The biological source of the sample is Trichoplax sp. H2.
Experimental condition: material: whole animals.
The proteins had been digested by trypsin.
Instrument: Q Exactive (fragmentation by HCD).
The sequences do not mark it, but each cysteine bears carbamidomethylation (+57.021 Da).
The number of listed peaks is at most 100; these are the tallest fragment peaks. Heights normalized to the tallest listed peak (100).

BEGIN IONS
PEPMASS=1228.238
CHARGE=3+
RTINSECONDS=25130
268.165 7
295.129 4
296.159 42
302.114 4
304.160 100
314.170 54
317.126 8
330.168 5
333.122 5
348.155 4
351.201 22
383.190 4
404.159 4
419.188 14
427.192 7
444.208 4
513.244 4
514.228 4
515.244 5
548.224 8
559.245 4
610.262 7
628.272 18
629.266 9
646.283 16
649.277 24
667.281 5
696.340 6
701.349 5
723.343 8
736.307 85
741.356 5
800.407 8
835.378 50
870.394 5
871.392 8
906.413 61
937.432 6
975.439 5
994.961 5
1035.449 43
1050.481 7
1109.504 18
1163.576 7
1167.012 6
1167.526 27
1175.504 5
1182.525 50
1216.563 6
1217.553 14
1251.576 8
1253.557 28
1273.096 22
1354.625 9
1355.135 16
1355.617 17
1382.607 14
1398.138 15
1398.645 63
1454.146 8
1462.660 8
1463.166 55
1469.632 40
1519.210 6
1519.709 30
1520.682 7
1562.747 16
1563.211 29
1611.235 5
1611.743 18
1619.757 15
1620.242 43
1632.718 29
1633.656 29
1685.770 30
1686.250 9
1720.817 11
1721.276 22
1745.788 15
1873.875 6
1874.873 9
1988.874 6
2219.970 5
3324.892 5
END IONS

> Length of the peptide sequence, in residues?
Residue count: 32.

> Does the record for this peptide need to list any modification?
No.

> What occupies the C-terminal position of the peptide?
R (arginine).

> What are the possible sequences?
1) EIAMNSLESYIVDTQDKLYSEAFEAVSTEDER	99%

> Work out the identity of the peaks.
304.160 → y2
419.188 → y3
548.224 → y4
649.277 → y5
736.307 → y6
835.378 → y7
906.413 → y8
1035.449 → y9
1182.525 → y10
1253.557 → y11
1382.607 → y12
1469.632 → y13
1632.718 → y14
1745.788 → y15
1873.875 → y16
937.432 → y16(2+)
1988.874 → y17
994.961 → y17(2+)
1109.504 → y19(2+)
1167.012 → y20(2+)
1216.563 → y21(2+)
1273.096 → y22(2+)
1354.625 → y23(2+)
1398.138 → y24(2+)
1462.660 → y25(2+)
1519.210 → y26(2+)
1562.747 → y27(2+)
1619.757 → y28(2+)
314.170 → b3
559.245 → b5
646.283 → b6
975.439 → b9
1251.576 → b11
1050.481 → y18-NH3(2+)
1454.146 → y25-NH3(2+)
1611.235 → y28-NH3(2+)
296.159 → b3-H2O
628.272 → b6-H2O
629.266 → b6-NH3
741.356 → b7-H2O
870.394 → b8-H2O
871.392 → b8-NH3
317.126 → int. AMN
333.122 → int. MNS
348.155 → int. EAF
404.159 → int. AMNS
444.208 → int. NSLE
1355.135 → y23(2+)+i
1874.873 → y16+i